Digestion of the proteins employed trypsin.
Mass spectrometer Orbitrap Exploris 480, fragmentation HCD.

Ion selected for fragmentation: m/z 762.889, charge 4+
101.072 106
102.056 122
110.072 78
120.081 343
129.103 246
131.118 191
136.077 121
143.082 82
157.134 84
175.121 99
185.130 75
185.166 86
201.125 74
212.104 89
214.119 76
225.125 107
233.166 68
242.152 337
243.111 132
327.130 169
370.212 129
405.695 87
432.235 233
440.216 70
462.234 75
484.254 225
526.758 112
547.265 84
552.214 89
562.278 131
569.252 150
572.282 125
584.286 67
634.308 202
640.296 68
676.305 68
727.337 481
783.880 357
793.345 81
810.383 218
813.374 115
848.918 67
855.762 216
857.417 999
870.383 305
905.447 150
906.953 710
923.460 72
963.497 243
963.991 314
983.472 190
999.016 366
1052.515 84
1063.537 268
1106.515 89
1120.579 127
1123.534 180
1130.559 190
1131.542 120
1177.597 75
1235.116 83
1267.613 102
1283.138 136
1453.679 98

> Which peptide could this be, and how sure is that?
LQQNPNDLEALVFLGEHFLGHEDWAR
Estimated confidence: very strong, 99%

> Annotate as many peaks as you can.
immonium Q = 101.072; immonium E = 102.056; immonium H = 110.072; immonium F = 120.081; internal AL-CO = 157.134; y1 = 175.121; internal AL = 185.130; internal NP = 212.104; b2-NH3 = 225.125; b2 = 242.152; internal QN = 243.111; internal PND = 327.130; b3 = 370.212; y3 = 432.235; internal PNDL = 440.216; b4 = 484.254; y4 = 547.265; y10^2+ = 634.308; internal PNDLEA = 640.296; y5 = 676.305; y12^2+ = 727.337; y13^2+ = 783.880; b7-NH3 = 793.345; b7 = 810.383; y6 = 813.374; y14-NH3^2+ = 848.918; y22^3+ = 855.762; y14^2+ = 857.417; y7 = 870.383; b8-H2O = 905.447; y15^2+ = 906.953; b8 = 923.460; y16^2+ = 963.497; y16^2+ M+1 = 963.991; y8 = 983.472; y17^2+ = 999.016; b9 = 1052.515; y18^2+ = 1063.537; b10-NH3 = 1106.515; b10 = 1123.534; y9 = 1130.559; y20^2+ = 1177.597; y10 = 1267.613; y22^2+ = 1283.138; y12 = 1453.679

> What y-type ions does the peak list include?
y1, y3, y4, y5, y6, y7, y8, y9, y10, y12, y13, y14, y15, y16, y17, y18, y20 and y22.

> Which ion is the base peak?
m/z: 857.417 | Ion: y14^2+ | Description: the last 14 residues (FLGEHFLGHEDWAR), charge 2+

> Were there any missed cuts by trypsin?
No, none.

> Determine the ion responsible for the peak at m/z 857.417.
You are looking at y14^2+ at m/z 857.417, which corresponds to the last 14 residues (FLGEHFLGHEDWAR), charge 2+.